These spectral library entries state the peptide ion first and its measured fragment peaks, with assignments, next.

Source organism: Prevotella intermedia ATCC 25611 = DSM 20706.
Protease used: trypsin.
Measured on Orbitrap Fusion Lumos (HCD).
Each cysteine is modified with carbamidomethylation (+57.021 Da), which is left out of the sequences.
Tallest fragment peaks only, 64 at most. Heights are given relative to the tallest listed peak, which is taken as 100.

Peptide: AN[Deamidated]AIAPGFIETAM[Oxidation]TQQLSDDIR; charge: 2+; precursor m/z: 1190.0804
120.081 (I=14) (imm. F)
155.081 (I=25) (internal-PG)
157.133 (I=13) (internal-AI-28)
175.119 (I=18) (y1)
178.240 (I=33)
178.249 (I=10)
185.128 (I=12) (internal-AI)
186.087 (I=13)
187.072 (I=13) (b2)
257.125 (I=31) (internal-QQ)
258.109 (I=100) (b3)
272.172 (I=21)
284.124 (I=15)
288.203 (I=100) (y2)
301.151 (I=10)
302.150 (I=51) (internal-PGF)
325.187 (I=22)
328.162 (I=13)
329.146 (I=35)
343.198 (I=19) (a4)
345.192 (I=16)
371.192 (I=50) (b4)
373.188 (I=12) (internal-APGF)
387.240 (I=29)
397.206 (I=10)
403.231 (I=24) (y3)
415.234 (I=23) (internal-PGFI)
442.229 (I=10) (b5)
458.276 (I=13)
486.271 (I=10)
518.258 (I=10) (y4)
544.278 (I=33) (internal-PGFIE)
605.290 (I=31) (y5)
627.313 (I=11)
698.349 (I=11)
716.364 (I=11)
718.374 (I=26) (y6)
822.396 (I=10)
846.435 (I=22) (y7)
937.471 (I=17) (y17-64^2+)
960.965 (I=13)
969.467 (I=38) (y17^2+)
974.490 (I=25) (y8)
1000.514 (I=24)
1075.537 (I=43) (y9)
1157.542 (I=21)
1158.570 (I=36) (y10-64)
1185.568 (I=12)
1222.575 (I=26) (y10)
1229.609 (I=34) (y11-64)
1293.607 (I=26) (y11)
1330.659 (I=46) (y12-64)
1394.657 (I=49) (y12)
1459.697 (I=49) (y13-64)
1505.704 (I=12)
1523.699 (I=45) (y13)
1572.788 (I=24) (y14-64)
1636.783 (I=30) (y14)
1650.742 (I=16)
1719.854 (I=16) (y15-64)
1776.873 (I=14) (y16-64)
1840.878 (I=10) (y16)
1873.928 (I=93) (y17-64)
1937.919 (I=62) (y17)
Probability correct: 95%